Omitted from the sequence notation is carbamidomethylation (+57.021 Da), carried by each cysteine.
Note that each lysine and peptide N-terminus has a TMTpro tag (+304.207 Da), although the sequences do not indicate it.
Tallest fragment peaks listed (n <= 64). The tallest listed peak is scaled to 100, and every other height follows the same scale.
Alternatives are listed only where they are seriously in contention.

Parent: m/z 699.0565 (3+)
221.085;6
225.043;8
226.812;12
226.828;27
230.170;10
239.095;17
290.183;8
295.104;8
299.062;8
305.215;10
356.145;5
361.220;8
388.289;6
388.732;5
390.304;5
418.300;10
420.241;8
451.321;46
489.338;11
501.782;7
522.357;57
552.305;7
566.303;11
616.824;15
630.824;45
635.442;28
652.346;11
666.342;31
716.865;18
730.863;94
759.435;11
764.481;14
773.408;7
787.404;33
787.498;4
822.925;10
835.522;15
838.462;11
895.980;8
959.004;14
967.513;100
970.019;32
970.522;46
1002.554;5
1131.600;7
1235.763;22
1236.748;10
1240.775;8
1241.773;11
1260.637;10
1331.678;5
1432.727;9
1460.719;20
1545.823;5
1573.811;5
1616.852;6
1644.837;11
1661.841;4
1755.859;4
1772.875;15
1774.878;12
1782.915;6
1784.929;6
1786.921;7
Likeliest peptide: DRLSPEEEAELAK, probability 99%
Chemical formula: C78[13C]14H153N19[15N]4O31
Mass error: +1.1 ppm
Matched intensity: 50%
Source protein: GTPase HflX (hflX, Q6MIB6)
Residues: 372-384
Measured neutral mass: 2094.148 Da
Interpreted peaks: {"tag ion": 305.215, "int(PEE)": 356.145, "b4²⁺": 388.732, "b1": 420.241, "y1": 451.321, "b6²⁺": 501.782, "y2": 522.357, "b7²⁺": 566.303, "b8²⁺": 630.824, "y3": 635.442, "b9²⁺": 666.342, "b10²⁺": 730.863, "b4-NH3": 759.435, "y4": 764.481, "b11²⁺": 787.404, "b12²⁺": 822.925, "y5": 835.522, "y12²⁺": 838.462, "b6": 1002.554, "b7": 1131.600, "b8": 1260.637, "b9": 1331.678, "a10": 1432.727, "b10": 1460.719, "b11": 1573.811, "a12": 1616.852, "b12": 1644.837}

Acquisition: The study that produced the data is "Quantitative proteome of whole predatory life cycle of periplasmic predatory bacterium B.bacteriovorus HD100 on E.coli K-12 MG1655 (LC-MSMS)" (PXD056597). Taxonomy: Bdellovibrio bacteriovorus HD100. Sample details: strain: HD100 and K-12 MG1655; material: cell pellet; genotype: wild type; medium: Ca/HEPES buffer. Proteins were proteolysed with trypsin. Instrument: Orbitrap Fusion Lumos.